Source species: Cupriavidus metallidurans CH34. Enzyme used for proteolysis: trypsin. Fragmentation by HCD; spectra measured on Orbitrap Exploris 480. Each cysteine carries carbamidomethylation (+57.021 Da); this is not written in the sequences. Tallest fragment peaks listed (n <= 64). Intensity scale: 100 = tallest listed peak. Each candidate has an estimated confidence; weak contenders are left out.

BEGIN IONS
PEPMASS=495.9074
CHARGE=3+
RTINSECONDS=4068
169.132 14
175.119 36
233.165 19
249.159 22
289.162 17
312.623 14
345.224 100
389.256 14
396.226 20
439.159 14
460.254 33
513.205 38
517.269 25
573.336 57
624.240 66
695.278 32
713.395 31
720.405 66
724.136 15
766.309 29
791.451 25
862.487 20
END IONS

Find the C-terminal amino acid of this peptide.
That is arginine (R).

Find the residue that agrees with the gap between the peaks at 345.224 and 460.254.
Observed difference: 115.030. Matching residue: aspartate (D). Residue mass: 115.027.

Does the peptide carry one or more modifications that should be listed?
No reportable modification.

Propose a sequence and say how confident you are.
1. HGEDGQAAFLDGLR (prob. 99%)

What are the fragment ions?
175.119 y1; 345.224 y3; 460.254 y4; 573.336 y5; 720.405 y6; 791.451 y7; 396.226 y7++; 862.487 y8; 439.159 b4; 624.240 b6; 312.623 b6++; 695.278 b7; 766.309 b8